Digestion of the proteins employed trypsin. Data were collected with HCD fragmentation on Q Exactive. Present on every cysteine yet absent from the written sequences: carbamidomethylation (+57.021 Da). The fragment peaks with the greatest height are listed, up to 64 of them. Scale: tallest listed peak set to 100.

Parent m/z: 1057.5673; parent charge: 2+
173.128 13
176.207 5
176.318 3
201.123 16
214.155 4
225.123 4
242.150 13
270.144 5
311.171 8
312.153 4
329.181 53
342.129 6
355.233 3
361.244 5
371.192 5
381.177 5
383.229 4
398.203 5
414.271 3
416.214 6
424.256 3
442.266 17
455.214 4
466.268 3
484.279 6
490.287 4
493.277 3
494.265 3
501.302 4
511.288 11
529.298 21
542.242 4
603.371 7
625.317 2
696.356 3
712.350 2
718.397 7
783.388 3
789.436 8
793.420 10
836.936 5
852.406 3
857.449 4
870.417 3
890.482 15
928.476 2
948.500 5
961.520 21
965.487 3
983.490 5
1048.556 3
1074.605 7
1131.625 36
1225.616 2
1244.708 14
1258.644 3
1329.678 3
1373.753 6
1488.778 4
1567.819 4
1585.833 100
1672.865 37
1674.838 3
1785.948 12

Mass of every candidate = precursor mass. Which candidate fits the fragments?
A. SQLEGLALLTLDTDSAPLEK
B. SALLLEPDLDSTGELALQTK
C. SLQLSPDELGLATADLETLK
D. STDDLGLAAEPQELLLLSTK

C
A count of matched b and y ions gives 2 for A, 0 for B, 22 for C and 0 for D.

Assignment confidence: 99%
Peak annotations: 361.244 y3+; 490.287 y4+; 603.371 y5+; 718.397 y6+; 789.436 y7+; 890.482 y8+; 961.520 y9+; 1074.605 y10+; 1131.625 y11+; 1244.708 y12+; 1373.753 y13+; 1488.778 y14+; 1585.833 y15+; 793.420 y15++; 1672.865 y16+; 836.936 y16++; 1785.948 y17+; 201.123 b2+; 329.181 b3+; 442.266 b4+; 529.298 b5+; 870.417 b8+; 1567.819 y15-H2O+; 948.500 y18-H2O++; 311.171 b3-H2O+; 312.153 b3-NH3+; 424.256 b4-H2O+; 511.288 b5-H2O+; 852.406 b8-H2O+; 965.487 b9-H2O+; 173.128 a2+; 414.271 a4+; 501.302 a5+; 1048.556 precursor-H2O++; 214.155 internal-LQ-CO; 242.150 internal-LQ; 342.129 internal-PDE; 355.233 internal-LQL; 455.214 internal-PDEL; 625.317 internal-PDELGL